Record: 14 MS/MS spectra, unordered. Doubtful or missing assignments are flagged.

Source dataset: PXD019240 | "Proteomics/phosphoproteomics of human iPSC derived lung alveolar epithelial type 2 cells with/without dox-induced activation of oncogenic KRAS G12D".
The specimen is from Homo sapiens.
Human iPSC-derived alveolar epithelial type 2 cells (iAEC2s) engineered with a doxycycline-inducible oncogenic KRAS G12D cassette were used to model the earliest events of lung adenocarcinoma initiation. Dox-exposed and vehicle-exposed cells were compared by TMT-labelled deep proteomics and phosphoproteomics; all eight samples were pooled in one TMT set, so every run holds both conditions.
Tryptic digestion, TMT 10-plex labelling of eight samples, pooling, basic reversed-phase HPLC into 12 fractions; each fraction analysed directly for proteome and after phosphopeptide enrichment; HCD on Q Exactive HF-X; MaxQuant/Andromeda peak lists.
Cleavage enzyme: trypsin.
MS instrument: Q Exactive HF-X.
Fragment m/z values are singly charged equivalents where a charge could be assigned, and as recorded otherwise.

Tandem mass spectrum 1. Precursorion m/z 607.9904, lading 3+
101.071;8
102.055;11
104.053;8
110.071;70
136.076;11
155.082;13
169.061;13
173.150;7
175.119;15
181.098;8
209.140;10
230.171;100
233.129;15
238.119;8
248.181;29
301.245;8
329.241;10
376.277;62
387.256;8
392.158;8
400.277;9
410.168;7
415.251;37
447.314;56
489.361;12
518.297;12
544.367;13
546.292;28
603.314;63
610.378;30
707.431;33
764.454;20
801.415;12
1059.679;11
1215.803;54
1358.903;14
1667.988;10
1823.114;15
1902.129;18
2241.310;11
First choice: [+229.1629]-GQMGPTEQGPYAK[+229.1629]
Match confidence: confident
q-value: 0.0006; Protein's organism: Homo sapiens; Stretches of unproven order: G1-Q2, P5-T6, E7-Q8
Identified fragments: 101.071 immonium Q, 102.055 immonium E, 104.053 immonium M, 136.076 immonium Y, 155.082 int. GP, 230.171 cleaved tag, 376.277 y1, 387.256 a2, 415.251 b2, 447.314 y2, 518.297 a3, 546.292 b3, 603.314 b4, 610.378 y3, 707.431 y4, 764.454 y5, 801.415 b6

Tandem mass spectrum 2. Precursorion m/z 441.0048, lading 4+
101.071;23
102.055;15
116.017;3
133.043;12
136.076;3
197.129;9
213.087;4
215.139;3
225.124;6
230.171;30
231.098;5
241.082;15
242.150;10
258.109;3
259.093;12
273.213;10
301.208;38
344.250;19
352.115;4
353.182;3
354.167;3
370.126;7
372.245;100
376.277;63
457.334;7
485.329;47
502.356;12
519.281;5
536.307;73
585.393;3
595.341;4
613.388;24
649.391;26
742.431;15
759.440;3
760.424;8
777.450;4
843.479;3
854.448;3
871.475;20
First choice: [+229.1629]-AALQEELQLC[+57.0215]K[+229.1629]
Match confidence: confident
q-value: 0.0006; Protein's organism: Homo sapiens; Stretches of unproven order: none
Identified fragments: 101.071 immonium Q, 102.055 immonium E, 133.043 immonium C(cam), 230.171 cleaved tag, 231.098 int. EE-CO, 241.082 int. EE-H2O, 242.150 int. LQ, 258.109 int. QE, 259.093 int. EE, 273.213 a1, 301.208 b1, 344.250 a2, 372.245 b2, 376.277 y1, 457.334 a3, 485.329 b3, 519.281 y2-NH3, 536.307 y2, 585.393 a4, 613.388 b4, 649.391 y3, 742.431 b5, 759.440 y4-H2O, 760.424 y4-NH3, 777.450 y4, 843.479 a6, 854.448 b6-NH3, 871.475 b6

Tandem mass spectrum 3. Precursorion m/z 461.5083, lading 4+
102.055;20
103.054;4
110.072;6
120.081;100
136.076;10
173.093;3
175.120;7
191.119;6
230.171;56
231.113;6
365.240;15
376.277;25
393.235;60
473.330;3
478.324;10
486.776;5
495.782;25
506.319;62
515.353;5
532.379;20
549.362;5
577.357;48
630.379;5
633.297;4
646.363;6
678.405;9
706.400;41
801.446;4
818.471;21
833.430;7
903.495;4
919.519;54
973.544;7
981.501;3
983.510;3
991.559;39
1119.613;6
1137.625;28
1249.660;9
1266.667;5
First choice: [+229.1629]-YLAEFATGNDRK[+229.1629]
Match confidence: confident
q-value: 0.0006; Protein's organism: Homo sapiens; Stretches of unproven order: G8-D10
Identified fragments: 102.055 immonium E, 120.081 immonium F, 136.076 immonium Y, 173.093 int. AT, 230.171 cleaved tag, 365.240 a1, 376.277 y1, 393.235 b1, 478.324 a2, 486.776 y7-H2O 2+, 495.782 y7 2+, 506.319 b2, 515.353 y2-NH3, 532.379 y2, 549.362 a3, 577.357 b3, 630.379 y3-NH3, 678.405 a4, 706.400 b4, 801.446 y5-NH3, 818.471 y5, 919.519 y6, 1119.613 y8-H2O, 1137.625 y8, 1266.667 y9

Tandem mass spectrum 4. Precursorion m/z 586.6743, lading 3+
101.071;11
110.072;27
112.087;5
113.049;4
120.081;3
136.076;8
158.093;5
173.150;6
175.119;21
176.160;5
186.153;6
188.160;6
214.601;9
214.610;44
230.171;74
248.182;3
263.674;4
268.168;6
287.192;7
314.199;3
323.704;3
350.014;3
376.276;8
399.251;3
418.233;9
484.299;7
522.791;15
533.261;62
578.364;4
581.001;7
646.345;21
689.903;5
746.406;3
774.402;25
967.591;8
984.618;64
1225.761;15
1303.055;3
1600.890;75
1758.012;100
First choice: [+229.1629]-GMDLQPGNALK[+229.1629]R
Match confidence: confident
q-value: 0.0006; Protein's organism: Homo sapiens; Stretches of unproven order: P6-K11
Identified fragments: 101.071 immonium Q, 112.087 immonium R-NH3, 158.093 y1-NH3, 175.119 y1, 230.171 cleaved tag, 287.192 b1, 418.233 b2, 484.299 y7-NH3 2+, 533.261 b3, 581.001 precursor-NH3 3+, 646.345 b4, 746.406 a5, 774.402 b5, 967.591 y7-NH3, 984.618 y7, 1225.761 y9, 1758.012 precursor

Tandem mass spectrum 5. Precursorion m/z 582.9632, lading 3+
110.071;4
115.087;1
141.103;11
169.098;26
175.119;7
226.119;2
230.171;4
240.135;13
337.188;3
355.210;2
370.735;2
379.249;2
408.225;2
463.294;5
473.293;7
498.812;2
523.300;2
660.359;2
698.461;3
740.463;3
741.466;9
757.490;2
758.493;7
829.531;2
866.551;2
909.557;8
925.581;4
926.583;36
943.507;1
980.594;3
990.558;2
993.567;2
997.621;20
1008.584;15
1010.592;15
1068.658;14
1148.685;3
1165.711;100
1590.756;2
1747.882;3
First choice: [+229.1629]-EALREDC[+57.0215]AAQAQR
Match confidence: possible
Identified fragments: 175.119 y1, 230.171 cleaved tag, 943.507 b6

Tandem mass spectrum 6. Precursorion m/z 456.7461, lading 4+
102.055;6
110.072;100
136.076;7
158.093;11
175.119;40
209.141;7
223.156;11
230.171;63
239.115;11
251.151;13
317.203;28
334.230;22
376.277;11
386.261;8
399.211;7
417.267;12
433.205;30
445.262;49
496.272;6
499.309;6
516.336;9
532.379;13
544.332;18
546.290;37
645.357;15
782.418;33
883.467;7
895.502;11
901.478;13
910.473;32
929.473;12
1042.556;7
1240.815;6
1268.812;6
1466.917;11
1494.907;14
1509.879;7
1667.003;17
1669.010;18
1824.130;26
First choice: [+229.1629]-SQVM[+15.9949]THLHVIEER
Match confidence: confident
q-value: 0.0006; Protein's organism: Homo sapiens; Stretches of unproven order: M4-H6
Identified fragments: 102.055 immonium E, 110.072 immonium H, 158.093 y1-NH3, 175.119 y1, 223.156 int. HL-CO, 230.171 cleaved tag, 239.115 int. TH, 251.151 int. HL, 317.203 b1, 417.267 a2, 433.205 y3, 445.262 b2, 516.336 a3, 544.332 b3, 546.290 y4, 645.357 y5, 782.418 y6, 895.502 y7, 901.478 a6, 929.473 b6, 1042.556 b7

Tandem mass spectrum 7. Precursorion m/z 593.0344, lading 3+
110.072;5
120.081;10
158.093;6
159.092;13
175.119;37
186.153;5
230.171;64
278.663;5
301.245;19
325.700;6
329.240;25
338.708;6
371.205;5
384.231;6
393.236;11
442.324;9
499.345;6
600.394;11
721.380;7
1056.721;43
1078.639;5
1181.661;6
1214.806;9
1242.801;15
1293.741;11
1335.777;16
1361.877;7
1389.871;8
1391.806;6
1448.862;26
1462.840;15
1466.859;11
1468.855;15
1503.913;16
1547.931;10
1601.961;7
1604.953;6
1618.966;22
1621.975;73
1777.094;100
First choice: [+229.1629]-VLGTVK[+229.1629]WFNVR
Match confidence: confident
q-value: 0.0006; Stretches of unproven order: none
Identified fragments: 120.081 immonium F, 158.093 y1-NH3, 159.092 immonium W, 175.119 y1, 230.171 cleaved tag, 301.245 a1, 329.240 b1, 371.205 y3-NH3, 442.324 b2, 499.345 b3, 600.394 b4, 721.380 y5, 1056.721 b6, 1078.639 y6, 1214.806 a7, 1242.801 b7, 1335.777 y9, 1361.877 a8, 1389.871 b8, 1448.862 y10, 1503.913 b9, 1777.094 precursor

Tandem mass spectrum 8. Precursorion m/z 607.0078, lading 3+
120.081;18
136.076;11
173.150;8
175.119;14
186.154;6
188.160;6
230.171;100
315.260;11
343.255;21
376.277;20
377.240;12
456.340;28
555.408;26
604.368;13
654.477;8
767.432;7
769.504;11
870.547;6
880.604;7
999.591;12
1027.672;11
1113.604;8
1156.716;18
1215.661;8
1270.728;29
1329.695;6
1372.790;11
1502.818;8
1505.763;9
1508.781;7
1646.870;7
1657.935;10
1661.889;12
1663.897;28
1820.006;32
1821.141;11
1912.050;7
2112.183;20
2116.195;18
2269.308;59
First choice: [+229.1629]-FINYVK[+229.1629]NC[+57.0215]FR
Match confidence: probable
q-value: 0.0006; Protein's organism: Homo sapiens; Stretches of unproven order: V5-F9
Identified fragments: 120.081 immonium F, 136.076 immonium Y, 175.119 y1, 230.171 cleaved tag, 377.240 b1, 604.368 b3, 767.432 b4, 1215.661 y7, 1329.695 y8

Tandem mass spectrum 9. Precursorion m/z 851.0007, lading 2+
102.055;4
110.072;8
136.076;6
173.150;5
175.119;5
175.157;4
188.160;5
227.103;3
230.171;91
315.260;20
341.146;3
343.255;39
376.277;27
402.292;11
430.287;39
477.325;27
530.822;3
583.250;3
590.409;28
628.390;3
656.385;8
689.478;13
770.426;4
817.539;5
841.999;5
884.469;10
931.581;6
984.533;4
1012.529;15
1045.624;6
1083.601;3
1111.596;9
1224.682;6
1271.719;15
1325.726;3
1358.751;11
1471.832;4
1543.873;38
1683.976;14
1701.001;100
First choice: [+229.1629]-LSPENNQVLTK[+229.1629]
Match confidence: confident
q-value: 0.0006; Protein's organism: Homo sapiens; Stretches of unproven order: P3-E4
Identified fragments: 102.055 immonium E, 227.103 int. PE, 230.171 cleaved tag, 315.260 a1, 341.146 int. PEN, 343.255 b1, 376.277 y1, 402.292 a2, 430.287 b2, 477.325 y2, 583.250 int. PENNQ, 590.409 y3, 628.390 a4, 656.385 b4, 689.478 y4, 770.426 b5, 817.539 y5, 841.999 precursor-H2O 2+, 884.469 b6, 931.581 y6, 984.533 a7, 1012.529 b7, 1045.624 y7, 1083.601 a8, 1111.596 b8, 1224.682 b9, 1271.719 y9, 1325.726 b10, 1358.751 y10, 1701.001 precursor

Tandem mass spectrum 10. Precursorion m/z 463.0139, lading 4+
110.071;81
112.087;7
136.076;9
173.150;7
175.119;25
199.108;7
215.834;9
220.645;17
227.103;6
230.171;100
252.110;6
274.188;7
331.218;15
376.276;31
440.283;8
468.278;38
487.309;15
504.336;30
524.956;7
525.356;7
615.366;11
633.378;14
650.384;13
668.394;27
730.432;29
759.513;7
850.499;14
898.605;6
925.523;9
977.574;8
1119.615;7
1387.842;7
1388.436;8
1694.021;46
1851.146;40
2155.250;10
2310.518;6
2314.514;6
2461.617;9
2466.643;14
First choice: [+229.1629]-THLSLSHNPEQK[+229.1629]
Match confidence: confident
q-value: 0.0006; Protein's organism: Homo sapiens; Stretches of unproven order: L3-S4, L5-N8
Identified fragments: 110.071 immonium H, 199.108 int. PE-CO, 227.103 int. PE, 230.171 cleaved tag, 252.110 int. HN, 331.218 b1, 376.276 y1, 440.283 a2, 468.278 b2, 487.309 y2-NH3, 504.336 y2, 615.366 y3-H2O, 633.378 y3, 650.384 b4-H2O, 668.394 b4, 730.432 y4, 850.499 b6-H2O, 1119.615 b8

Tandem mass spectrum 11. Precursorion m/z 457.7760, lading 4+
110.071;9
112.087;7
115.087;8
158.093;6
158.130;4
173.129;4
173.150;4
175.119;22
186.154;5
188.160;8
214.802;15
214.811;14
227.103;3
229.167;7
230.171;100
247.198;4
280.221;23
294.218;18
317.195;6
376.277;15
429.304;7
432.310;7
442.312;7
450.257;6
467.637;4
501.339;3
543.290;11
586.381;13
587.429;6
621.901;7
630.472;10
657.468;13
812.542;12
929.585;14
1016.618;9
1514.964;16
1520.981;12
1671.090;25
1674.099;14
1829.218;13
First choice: [+229.1629]-VQK[+229.1629]DSLRPEAAR
Match confidence: probable
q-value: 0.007; Protein's organism: Homo sapiens; Stretches of unproven order: V1-D4, L6-R7, P8-E9
Identified fragments: 112.087 immonium R-NH3, 158.093 y1-NH3, 175.119 y1, 230.171 cleaved tag, 317.195 y3, 429.304 a2, 450.257 y8 2+, 543.290 y5, 929.585 b4, 1016.618 b5

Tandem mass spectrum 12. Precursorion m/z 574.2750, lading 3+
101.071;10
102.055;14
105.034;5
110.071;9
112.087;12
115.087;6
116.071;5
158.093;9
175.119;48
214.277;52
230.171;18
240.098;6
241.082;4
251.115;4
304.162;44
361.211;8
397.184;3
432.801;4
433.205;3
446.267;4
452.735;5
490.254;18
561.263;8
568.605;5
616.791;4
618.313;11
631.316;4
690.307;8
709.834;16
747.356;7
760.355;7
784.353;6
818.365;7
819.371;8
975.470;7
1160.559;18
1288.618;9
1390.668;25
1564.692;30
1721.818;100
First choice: [+229.1629]-MEQERQEQEER
Match confidence: confident
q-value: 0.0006; Protein's organism: Homo sapiens; Stretches of unproven order: none
Identified fragments: 101.071 immonium Q, 102.055 immonium E, 112.087 immonium R-NH3, 158.093 y1-NH3, 175.119 y1, 230.171 cleaved tag, 304.162 y2, 361.211 b1, 433.205 y3, 490.254 b2, 561.263 y4, 568.605 precursor-NH3 3+, 618.313 b3, 690.307 y5, 747.356 b4, 818.365 y6, 1160.559 b7, 1288.618 b8

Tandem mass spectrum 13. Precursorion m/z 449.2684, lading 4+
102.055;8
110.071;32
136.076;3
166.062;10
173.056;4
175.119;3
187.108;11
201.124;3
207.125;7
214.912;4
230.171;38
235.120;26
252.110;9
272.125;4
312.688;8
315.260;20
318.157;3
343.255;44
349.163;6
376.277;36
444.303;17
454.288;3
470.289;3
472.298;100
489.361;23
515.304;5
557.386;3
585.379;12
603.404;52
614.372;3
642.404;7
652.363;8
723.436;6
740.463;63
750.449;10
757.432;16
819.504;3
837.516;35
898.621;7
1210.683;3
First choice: [+229.1629]-IELGDVTPHNIK[+229.1629]
Match confidence: confident
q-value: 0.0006; Protein's organism: Homo sapiens; Stretches of unproven order: V6-T7
Identified fragments: 102.055 immonium E, 110.071 immonium H, 173.056 int. GD, 201.124 int. VT, 207.125 int. PH-CO, 230.171 cleaved tag, 235.120 int. PH, 252.110 int. HN, 272.125 int. GDV, 315.260 a1, 343.255 b1, 349.163 int. PHN, 376.277 y1, 444.303 a2, 454.288 b2-H2O, 472.298 b2, 489.361 y2, 557.386 a3, 585.379 b3, 603.404 y3, 642.404 b4, 723.436 y4-NH3, 740.463 y4, 757.432 b5, 837.516 y5

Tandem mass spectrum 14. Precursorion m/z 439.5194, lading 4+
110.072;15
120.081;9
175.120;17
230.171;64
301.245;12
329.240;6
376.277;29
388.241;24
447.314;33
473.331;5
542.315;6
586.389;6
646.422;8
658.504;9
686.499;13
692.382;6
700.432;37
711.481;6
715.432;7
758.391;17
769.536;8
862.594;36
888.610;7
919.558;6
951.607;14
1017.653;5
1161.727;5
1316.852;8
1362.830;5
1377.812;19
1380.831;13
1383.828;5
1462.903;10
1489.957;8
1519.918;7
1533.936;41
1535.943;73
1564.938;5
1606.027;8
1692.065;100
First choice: [+229.1629]-VK[+229.1629]M[+15.9949]FENK[+229.1629]R
Match confidence: probable
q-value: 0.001; Protein's organism: Homo sapiens; Stretches of unproven order: M3-F4, N6-K7
Identified fragments: 120.081 immonium F, 175.120 y1, 230.171 cleaved tag, 301.245 a1, 329.240 b1, 388.241 y4 2+, 646.422 y3, 658.504 a2, 686.499 b2, 769.536 b3-CH4SO, 1362.830 y7-CH4SO